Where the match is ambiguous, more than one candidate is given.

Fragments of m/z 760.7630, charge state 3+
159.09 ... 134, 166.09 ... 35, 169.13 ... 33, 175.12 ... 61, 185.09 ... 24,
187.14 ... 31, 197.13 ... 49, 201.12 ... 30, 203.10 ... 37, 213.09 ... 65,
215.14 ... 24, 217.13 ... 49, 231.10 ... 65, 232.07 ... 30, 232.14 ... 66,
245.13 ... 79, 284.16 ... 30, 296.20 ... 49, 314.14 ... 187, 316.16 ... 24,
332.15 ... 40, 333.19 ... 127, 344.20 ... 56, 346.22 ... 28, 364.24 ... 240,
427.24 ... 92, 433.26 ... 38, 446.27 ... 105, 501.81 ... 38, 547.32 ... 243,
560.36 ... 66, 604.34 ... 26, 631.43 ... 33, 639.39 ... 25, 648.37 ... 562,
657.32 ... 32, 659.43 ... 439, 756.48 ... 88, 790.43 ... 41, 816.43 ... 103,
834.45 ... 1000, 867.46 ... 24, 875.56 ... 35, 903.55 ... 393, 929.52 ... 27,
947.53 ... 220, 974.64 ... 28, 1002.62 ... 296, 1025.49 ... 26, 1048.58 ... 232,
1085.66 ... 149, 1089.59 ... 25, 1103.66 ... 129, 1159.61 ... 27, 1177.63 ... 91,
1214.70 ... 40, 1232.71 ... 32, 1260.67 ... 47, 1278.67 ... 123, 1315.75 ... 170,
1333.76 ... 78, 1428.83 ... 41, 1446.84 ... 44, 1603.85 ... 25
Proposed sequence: LLHPVVPFVTETLWTTLTGR (0.99)
Monoisotopic mass: 2279.2678 Da
Mass error: -0.3 ppm
Matched intensity: 94%
Protein: Valine--tRNA ligase (valS, A0ABY3Z8G7)
Precursor neutral mass: 2279.267 Da
Ions assigned:
immonium W: 159.09
PV-CO internal: 169.13
y1: 175.12
TT-H2O internal: 185.09
TL-CO internal: 187.14
PV internal: 197.13
VT internal: 201.12
TT internal: 203.10
TE-H2O internal: 213.09
TL internal: 215.14
PF-CO internal: 217.13
TE internal: 231.10
y2: 232.14
PF internal: 245.13
PVV internal: 296.20
TET-H2O internal: 314.14
y3-NH3: 316.16
TET internal: 332.15
y3: 333.19
VPF internal: 344.20
b3-H2O: 346.22
b3: 364.24
HPVV internal: 433.26
y4: 446.27
b9^2+: 501.81
y5: 547.32
b5: 560.36
a6: 631.43
y6: 648.37
b6: 659.43
b7: 756.48
y7-H2O: 816.43
y7: 834.45
a8: 875.56
b8: 903.55
y8-H2O: 929.52
y8: 947.53
b9: 1002.62
y9: 1048.58
b10-H2O: 1085.66
b10: 1103.66
y10-H2O: 1159.61
y10: 1177.63
b11-H2O: 1214.70
b11: 1232.71
y11-H2O: 1260.67
y11: 1278.67
b12-H2O: 1315.75
b12: 1333.76
b13-H2O: 1428.83
b13: 1446.84
y14-H2O: 1603.85

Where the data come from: Species sampled: Streptomyces rimosus subsp. rimosus. The digesting enzyme was trypsin. Source instrument: Q Exactive HF. Note that fragments of known charge are reported as if singly charged.